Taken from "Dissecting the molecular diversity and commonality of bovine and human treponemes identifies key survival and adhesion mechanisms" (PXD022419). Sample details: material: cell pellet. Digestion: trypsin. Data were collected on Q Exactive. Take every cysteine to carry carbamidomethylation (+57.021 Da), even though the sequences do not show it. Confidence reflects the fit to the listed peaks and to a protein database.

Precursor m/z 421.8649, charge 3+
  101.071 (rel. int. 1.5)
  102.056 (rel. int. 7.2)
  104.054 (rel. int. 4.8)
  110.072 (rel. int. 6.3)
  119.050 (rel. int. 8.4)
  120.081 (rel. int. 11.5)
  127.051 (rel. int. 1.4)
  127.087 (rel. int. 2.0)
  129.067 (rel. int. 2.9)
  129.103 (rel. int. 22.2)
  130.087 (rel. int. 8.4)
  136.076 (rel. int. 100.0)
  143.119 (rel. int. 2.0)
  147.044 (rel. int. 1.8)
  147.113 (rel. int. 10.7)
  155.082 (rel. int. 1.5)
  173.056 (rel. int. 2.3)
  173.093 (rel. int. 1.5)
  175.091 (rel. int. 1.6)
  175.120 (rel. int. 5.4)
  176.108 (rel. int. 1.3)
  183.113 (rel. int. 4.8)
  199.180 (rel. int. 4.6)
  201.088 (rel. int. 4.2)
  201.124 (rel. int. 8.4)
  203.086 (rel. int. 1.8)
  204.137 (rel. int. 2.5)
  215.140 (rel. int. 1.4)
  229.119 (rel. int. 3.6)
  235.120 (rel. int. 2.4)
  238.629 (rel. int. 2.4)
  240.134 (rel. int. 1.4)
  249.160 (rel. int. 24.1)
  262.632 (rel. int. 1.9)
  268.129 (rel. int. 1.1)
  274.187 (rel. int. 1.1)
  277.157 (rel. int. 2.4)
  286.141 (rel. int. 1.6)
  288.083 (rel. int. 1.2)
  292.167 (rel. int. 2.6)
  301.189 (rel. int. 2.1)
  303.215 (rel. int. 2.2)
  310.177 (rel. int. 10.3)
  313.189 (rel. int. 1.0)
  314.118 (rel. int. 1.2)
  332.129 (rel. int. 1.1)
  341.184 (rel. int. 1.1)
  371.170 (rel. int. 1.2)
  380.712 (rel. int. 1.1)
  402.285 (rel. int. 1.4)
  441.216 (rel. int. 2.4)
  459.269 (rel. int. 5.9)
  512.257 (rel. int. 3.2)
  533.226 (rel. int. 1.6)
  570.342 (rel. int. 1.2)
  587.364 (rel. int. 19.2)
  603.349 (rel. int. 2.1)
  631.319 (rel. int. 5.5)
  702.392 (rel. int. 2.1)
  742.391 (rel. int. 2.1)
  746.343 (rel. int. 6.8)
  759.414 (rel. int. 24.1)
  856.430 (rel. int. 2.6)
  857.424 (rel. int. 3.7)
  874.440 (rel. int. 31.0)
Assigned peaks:
| m/z | ion |
|---|---|
| 147.113 | y1 |
| 310.177 | y2 |
| 441.216 | y3 |
| 512.257 | y4 |
| 292.167 | b2 |
| 129.103 | y1-H2O |
| 130.087 | y1-NH3 |
| 314.118 | EMA-H2O internal |
| 332.129 | EMA internal |
| 102.056 | Imm-E |
| 104.054 | Imm-M |
| 136.076 | Imm-Y |
Ranked matches: {"YKEMAEAMYK": 0.99}
Molecular formula: C56H86N12O17S2 | Precursor error: +4.2 ppm | Bond coverage: 5 of 9 | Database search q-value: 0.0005 | Observed mass: 1262.573 Da
Likely co-fragmented peptide: YIIDGDGQVRK, 3+, precursor 421.90. Ions: b2 277.157, y2 303.215, y3 402.285, y5 587.364, y6 702.392, y7 759.414, y8 874.440